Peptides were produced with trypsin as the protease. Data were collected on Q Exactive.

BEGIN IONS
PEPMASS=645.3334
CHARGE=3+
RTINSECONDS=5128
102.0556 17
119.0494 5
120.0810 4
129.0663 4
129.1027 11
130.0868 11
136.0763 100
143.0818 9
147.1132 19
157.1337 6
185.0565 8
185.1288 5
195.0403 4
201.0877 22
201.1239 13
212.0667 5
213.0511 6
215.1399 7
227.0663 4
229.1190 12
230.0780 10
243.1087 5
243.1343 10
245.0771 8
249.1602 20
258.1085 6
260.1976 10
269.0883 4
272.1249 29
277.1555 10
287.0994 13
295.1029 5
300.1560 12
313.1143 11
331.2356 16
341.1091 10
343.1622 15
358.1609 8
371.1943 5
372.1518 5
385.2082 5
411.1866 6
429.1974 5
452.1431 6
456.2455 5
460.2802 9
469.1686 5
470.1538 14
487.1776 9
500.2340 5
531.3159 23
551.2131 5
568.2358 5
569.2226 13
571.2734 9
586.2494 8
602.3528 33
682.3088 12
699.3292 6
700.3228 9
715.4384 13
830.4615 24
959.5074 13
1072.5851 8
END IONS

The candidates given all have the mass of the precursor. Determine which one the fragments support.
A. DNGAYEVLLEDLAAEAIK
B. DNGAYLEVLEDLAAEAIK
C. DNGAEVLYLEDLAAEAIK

DNGAEVLYLEDLAAEAIK, choice C. Compare the matched b and y ions: 12 for A, 12 for B and 15 for C.

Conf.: 0.99
Assignments: 102.0556: imm(E), 129.0663: GA internal, 129.1027: y1-H2O, 130.0868: y1-NH3, 136.0763: imm(Y), 143.0818: AA internal, 147.1132: y1, 157.1337: LA-CO internal, 185.1288: LA internal, 201.0877: AE internal, 201.1239: EV-CO internal, 212.0667: b2-H2O, 213.0511: b2-NH3, 215.1399: LE-CO internal, 227.0663: ED-H2O internal, 229.1190: EV internal, 230.0780: b2, 243.1087: NGA internal, 243.1343: LE internal, 245.0771: ED internal, 249.1602: LY-CO internal, 258.1085: GAE internal, 260.1976: y2, 269.0883: b3-H2O, 272.1249: AAE internal, 277.1555: LY internal, 287.0994: b3, 300.1560: AEV internal, 331.2356: y3, 341.1091: b4-NH3, 343.1622: AAEA internal, 358.1609: LED internal, 371.1943: DLAA internal, 372.1518: NGAE internal, 385.2082: LAAE internal, 429.1974: EDLA internal, 460.2802: y4, 469.1686: b5-H2O, 470.1538: b5-NH3, 487.1776: b5, 531.3159: y5, 568.2358: b6-H2O, 569.2226: b6-NH3, 586.2494: b6, 602.3528: y6, 682.3088: b7-NH3, 699.3292: b7, 715.4384: y7, 830.4615: y8, 959.5074: y9, 1072.5851: y10